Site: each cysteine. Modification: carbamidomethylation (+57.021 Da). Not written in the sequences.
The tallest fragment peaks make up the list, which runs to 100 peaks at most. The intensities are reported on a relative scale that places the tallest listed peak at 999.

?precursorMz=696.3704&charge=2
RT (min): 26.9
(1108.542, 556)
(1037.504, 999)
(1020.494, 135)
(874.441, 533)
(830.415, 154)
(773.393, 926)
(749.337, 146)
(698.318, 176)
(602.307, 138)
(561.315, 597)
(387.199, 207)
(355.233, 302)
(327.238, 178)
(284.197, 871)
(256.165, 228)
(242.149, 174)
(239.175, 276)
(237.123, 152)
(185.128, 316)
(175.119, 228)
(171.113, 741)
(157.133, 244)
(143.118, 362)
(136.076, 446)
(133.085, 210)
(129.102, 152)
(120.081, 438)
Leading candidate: VALAYTPDTVWR, high
Theoretical neutral mass: 1390.7245 Da | Precursor error: +1.3 ppm | Matched intensity: 80% | Bond coverage: 7 of 11 | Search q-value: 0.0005
Identified fragments: y8 1037.504 | y6 773.393 | b3 284.197 | b2 171.113 | y4 561.315 | y9 1108.542 | y7 874.441 | imm Y 136.076 | a2 143.118 | internal AL 185.128 | b4 355.233 | internal AL-CO 157.133 | y1 175.119 | internal ALA 256.165 | y6(2+) 387.199 | a4 327.238 | y10-H2O(2+) 602.307

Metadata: Conditions of this sample: material: biological traces on historical clothing; extract: SDS-PAGE single band, trypsin digest. For digestion, trypsin was used. Instrument: Orbitrap Astral.